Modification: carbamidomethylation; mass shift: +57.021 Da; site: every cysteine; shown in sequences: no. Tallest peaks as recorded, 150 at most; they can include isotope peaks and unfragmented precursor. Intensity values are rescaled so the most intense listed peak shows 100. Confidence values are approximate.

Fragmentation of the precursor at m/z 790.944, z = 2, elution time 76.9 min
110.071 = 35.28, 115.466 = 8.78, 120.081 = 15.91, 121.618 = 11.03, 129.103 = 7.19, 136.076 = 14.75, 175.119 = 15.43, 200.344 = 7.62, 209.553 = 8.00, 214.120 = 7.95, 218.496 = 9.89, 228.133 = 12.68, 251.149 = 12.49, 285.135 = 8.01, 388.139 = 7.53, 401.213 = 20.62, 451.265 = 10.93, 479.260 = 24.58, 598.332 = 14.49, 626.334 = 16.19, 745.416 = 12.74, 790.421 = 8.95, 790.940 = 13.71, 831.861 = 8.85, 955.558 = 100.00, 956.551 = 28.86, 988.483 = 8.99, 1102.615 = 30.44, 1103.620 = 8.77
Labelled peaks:
175.119,y1 +R
745.416,y7
955.558,y9 +PL
1102.615,y10 +F
479.260,b4
626.334,b5 +F
451.265,a4
598.332,a5
790.940,parent^2+
251.149,internal LH
285.135,internal HF
110.071,imm H
120.081,imm F
1103.620,y10 isotope
ID: IDLHFPLGLEVTAR
Assignment confidence: very likely, 90%
Bonds covered: 4 of 13
Precursor neutral mass: 1579.873 Da

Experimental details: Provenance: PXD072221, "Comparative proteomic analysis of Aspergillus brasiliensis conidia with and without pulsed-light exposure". The sample is from Aspergillus brasiliensis CBS 101740. The sample: strain: CBS 101740; material: conidia; treatment: pulsed light; dose: 1.24 J/cm2. Proteins were proteolysed with trypsin. Instrument: Q Exactive HF.